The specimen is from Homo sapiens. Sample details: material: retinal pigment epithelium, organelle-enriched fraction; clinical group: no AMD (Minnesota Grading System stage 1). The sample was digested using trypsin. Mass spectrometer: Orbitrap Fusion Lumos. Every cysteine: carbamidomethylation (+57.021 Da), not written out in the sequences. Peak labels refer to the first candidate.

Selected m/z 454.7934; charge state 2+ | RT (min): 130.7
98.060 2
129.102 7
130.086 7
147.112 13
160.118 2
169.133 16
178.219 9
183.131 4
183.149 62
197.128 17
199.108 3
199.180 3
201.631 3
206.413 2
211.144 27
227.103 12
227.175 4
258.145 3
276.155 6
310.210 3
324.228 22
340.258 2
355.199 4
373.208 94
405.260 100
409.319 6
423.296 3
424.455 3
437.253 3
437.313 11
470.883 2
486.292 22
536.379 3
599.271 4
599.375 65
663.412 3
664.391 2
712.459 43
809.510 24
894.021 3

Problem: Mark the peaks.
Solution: y1-H2O at 129.102, y1-NH3 at 130.086, y1 at 147.112, a2 at 169.133, int(PI-CO) at 183.149, b2 at 197.128, int(PE-CO) at 199.108, int(IL-CO) at 199.180, int(PI) at 211.144, int(PE) at 227.103, int(IL) at 227.175, y2-H2O at 258.145, y2 at 276.155, b3 at 310.210, int(PIL) at 324.228, int(ILL) at 340.258, y3-H2O at 355.199, y3 at 373.208, y7++ at 405.260, b4 at 423.296, int(PILL) at 437.313, y4 at 486.292, b5 at 536.379, y5 at 599.375, y6 at 712.459, y7 at 809.510

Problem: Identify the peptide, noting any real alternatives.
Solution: VPILLPEK
Confidence in the match: 99%
Alternatives: none in contention